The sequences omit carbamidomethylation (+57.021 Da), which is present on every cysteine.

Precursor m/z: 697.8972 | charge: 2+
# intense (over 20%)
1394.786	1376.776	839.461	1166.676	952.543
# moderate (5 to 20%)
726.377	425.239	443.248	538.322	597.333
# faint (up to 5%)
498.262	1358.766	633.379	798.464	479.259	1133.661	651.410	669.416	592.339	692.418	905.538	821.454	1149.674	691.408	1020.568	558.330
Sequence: EVK[+86.0368]ILEVHVDK
Est. probability: 90%
Lower-ranked matches: none close
Monoisotopic mass: 1393.7817 Da
Bond coverage: 8 of 10
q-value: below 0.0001
From protein: DnaJ homolog subfamily A member 2 (Dnaja2, Q9QYJ0)
Precursor neutral mass: 1393.780 Da
Residues the ladder does not order: H8-V9, D10-K11
Annotation: 1394.786 p; 839.461 y7; 1166.676 y9; 952.543 y8; 726.377 y6; 425.239 b3-H2O; 443.248 b3; 538.322 b4-H2O; 597.333 y5; 498.262 y4; 633.379 y10^2; 798.464 b6; 479.259 int LEVH; 1133.661 b9; 651.410 b5-H2O; 669.416 b5; 821.454 y7-H2O; 558.330 b9-H2O^2

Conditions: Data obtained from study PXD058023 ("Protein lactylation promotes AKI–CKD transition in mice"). Source organism: Mus musculus. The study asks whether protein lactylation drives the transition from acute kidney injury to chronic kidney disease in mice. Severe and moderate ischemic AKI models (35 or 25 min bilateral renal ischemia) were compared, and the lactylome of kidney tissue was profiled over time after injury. The sample: material: kidney. Digest: trypsin. Instrument = timsTOF Pro. Charge deconvolution was applied to those fragments whose charge was readable.